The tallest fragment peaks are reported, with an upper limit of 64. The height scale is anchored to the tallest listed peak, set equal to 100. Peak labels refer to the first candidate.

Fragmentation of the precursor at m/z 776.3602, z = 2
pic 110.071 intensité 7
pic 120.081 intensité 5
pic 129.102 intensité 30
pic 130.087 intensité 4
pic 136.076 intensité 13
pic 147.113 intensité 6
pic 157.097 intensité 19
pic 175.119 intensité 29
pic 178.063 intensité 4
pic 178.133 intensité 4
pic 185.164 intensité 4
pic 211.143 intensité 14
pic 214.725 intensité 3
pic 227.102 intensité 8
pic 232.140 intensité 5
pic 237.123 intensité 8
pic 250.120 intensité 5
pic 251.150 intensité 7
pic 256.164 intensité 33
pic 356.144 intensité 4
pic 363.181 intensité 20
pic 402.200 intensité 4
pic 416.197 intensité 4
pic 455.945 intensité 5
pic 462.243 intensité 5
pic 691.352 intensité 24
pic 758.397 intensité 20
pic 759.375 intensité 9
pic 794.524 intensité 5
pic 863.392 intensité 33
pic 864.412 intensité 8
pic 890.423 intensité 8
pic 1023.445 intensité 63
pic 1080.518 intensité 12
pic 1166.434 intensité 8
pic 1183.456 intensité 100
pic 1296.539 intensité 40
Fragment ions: y(10) at 1183.456, y(9) at 1023.445, y(11) at 1296.539, b(3) at 256.164, y(8) at 863.392, a(2) at 129.102, y(1) at 175.119, y(6) at 691.352, y(3) at 363.181, b(2) at 157.097, y(10)-NH3 at 1166.434, y(4) at 462.243, y(2) at 232.140
Call: GVVIC(cam)C(cam)GDQTVMGR
Certainty: near certain, 99%
PTMs: carbamidomethylation on C5 and carbamidomethylation on C6
Chemical formula: C61H106N20O21S3

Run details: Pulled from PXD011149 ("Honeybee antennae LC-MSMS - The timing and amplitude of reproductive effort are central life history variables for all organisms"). The sample was prepared from Apis mellifera. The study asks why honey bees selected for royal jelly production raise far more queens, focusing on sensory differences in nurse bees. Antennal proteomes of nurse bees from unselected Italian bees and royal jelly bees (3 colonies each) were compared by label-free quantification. Enzymatic digestion was performed using trypsin. Acquisition instrument: Q Exactive.